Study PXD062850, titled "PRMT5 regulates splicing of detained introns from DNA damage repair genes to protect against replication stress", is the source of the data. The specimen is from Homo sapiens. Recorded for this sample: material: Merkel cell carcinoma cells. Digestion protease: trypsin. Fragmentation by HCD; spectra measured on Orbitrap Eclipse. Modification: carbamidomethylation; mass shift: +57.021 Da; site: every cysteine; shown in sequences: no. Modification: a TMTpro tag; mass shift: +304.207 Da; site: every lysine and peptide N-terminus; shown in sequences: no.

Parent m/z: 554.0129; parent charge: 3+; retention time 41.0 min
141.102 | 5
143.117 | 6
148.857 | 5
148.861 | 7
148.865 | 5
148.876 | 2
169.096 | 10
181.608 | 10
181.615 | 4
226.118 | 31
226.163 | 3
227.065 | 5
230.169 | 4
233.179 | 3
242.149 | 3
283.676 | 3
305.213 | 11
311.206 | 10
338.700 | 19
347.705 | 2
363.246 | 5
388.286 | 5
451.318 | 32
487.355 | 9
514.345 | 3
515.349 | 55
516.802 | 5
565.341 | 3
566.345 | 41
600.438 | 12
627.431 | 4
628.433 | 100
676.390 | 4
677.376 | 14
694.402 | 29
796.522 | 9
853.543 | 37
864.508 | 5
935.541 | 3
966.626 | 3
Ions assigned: y1 +K (451.318) | y1++ (226.163) | y2 +D (566.345) | y2++ (283.676) | y3 +Q (694.402) | y3++ (347.705) | y5 +GI (864.508) | y6 +A (935.541) | y7++ +P (516.802) | b2 +PL (515.349) | b3 +L (628.433) | b5 +PA (796.522) | b6 +G (853.543) | b7 +I (966.626) | y3-H2O (676.390) | y3-NH3 (677.376) | y3-H2O++ (338.700) | a2 (487.355) | a3 (600.438) | internal PA-CO (141.102) | internal PA (169.096) | internal PAG (226.118) | internal IQ (242.149) | intact tag (305.213)
Putative peptide: PLLPAGIQDK
Posterior probability: 0.99
Chemical formula: C64[13C]14H132N14[15N]4O20 | Calculated monoisotopic mass: 1659.0216 Da | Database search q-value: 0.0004 | Protein: Mitofusin-1 (MFN1, Q8IWA4) | Location: 482-491 | Organism: Homo sapiens | Observed mass: 1659.017 Da | Order not shown by the fragments: P1-L2